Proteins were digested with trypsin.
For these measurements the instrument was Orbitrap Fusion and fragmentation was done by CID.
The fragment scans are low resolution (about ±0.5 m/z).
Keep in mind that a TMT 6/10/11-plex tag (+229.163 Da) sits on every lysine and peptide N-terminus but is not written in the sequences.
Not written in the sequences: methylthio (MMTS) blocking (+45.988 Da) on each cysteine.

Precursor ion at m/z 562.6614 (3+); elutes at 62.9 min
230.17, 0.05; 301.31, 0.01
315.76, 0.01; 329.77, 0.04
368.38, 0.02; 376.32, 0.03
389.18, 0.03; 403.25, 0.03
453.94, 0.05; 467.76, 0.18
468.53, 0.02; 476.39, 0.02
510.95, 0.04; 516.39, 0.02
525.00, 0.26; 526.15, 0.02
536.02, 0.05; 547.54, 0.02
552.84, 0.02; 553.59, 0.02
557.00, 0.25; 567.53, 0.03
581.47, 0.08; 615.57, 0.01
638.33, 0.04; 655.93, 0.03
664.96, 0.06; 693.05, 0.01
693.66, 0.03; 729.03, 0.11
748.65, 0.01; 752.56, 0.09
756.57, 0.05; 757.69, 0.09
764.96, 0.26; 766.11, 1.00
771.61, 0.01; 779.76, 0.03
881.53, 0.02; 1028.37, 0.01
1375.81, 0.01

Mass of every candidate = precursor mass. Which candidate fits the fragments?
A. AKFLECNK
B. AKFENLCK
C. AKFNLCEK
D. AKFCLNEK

Choose B, AKFENLCK.

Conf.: high
Fragment assignments:
- b_5++, 525.00
- p-H2O+++, 557.00
- b_4++, 467.76
- y_4, 752.56
- b_6++, 581.47
- y_3, 638.33
- b_2++, 329.77
- y_7++, 693.66
- y_1, 376.32
- b_3++, 403.25
- b_7++, 655.93
- y_5, 881.53
- b_1, 301.31